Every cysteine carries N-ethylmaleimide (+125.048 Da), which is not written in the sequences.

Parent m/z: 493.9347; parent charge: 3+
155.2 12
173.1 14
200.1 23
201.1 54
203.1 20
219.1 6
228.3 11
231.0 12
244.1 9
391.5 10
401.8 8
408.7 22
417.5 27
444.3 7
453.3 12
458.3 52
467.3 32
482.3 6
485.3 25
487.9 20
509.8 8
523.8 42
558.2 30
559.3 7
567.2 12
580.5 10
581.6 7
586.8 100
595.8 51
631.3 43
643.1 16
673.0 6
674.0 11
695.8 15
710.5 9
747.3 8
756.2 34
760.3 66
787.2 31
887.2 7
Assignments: {"y2": 219.1, "b4++": 200.1, "b7": 747.3, "b9++": 467.3, "b10++": 523.8, "b11++": 567.2, "b12++": 595.8, "b13++": 631.3, "b14++": 695.8, "b8-H2O++": 408.7, "p-H2O+++": 487.9}
Proposed peptide: RPSGHLVSVLSGAEA [99%]
Share of listed intensity explained: 31%
Backbone bonds with an ion: 8 of 14
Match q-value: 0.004
Source protein: Regenerating islet-derived protein 3-gamma (Reg3g, O09049)
Organism: Mus musculus
Measured neutral mass: 1478.782 Da
Peptide ends: one end was not made by the enzyme
Residues the ladder does not order: R1-G4, H5-V7, S8-V9

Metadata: Proteolytic enzyme: trypsin. The measurements used Orbitrap Fusion Lumos as the mass spectrometer and HCD for fragmentation. Fragment masses are of low resolution, good to about 0.5 m/z.